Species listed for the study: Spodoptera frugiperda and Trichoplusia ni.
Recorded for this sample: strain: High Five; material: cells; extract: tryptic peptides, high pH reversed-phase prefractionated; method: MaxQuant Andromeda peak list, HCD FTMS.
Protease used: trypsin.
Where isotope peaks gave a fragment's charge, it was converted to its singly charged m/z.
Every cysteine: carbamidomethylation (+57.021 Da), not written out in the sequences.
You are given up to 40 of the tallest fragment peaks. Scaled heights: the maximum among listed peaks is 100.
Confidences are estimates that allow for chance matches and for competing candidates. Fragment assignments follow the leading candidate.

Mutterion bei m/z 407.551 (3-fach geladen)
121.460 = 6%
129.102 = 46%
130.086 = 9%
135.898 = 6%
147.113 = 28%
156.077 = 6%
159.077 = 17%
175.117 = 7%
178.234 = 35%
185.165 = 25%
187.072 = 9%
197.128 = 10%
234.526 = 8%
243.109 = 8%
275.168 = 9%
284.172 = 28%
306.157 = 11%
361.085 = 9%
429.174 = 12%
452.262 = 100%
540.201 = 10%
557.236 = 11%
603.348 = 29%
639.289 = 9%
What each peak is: 147.11 -> y1, 284.17 -> y2, 452.26 -> y4, 187.07 -> b2, 429.17 -> b4, 557.24 -> b5, 129.10 -> y1-H2O, 130.09 -> y1-NH3, 540.20 -> b5-NH3, 159.08 -> a2, 243.11 -> internal NQ, 306.16 -> internal PAH
Match: DANQQVIPAHK
Match probability: 99%
Elemental formula: C52H85N17O17
Calculated monoisotopic mass: 1219.6309 Da
Intensity explained: 65%
Bonds covered: 6 of 10
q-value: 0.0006
Observed mass: 1219.631 Da
Residues whose order the peaks leave open: D1-A2, N3-Q4, V6-I7, P8-A9